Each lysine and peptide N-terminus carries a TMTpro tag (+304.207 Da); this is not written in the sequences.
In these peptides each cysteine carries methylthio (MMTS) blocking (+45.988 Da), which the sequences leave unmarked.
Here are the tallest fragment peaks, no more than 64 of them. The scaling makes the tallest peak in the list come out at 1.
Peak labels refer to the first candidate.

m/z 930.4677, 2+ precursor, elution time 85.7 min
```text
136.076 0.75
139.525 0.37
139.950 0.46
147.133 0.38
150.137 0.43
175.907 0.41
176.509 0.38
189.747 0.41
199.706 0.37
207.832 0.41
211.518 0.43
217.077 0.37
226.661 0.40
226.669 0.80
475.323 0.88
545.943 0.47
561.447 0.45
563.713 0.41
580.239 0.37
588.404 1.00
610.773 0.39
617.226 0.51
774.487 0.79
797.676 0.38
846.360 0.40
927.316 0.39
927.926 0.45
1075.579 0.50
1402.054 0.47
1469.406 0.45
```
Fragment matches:
  475.323 b(2) +GI
  588.404 b(3) +I
  774.487 b(4) +W
  1075.579 b(7) +GED
  136.076 Y immonium
Call: GIIWGEDTLM(+15.99)EYL
Confidence: 40%

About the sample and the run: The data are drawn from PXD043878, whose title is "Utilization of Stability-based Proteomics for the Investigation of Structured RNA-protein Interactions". The biological source of the sample is Homo sapiens. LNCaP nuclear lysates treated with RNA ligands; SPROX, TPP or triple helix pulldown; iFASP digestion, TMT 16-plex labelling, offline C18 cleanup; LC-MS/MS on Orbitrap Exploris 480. Experimental condition: strain: LNCaP; material: nuclear lysate. The enzyme used for digestion was trypsin. Recorded with HCD fragmentation (instrument: Orbitrap Exploris 480).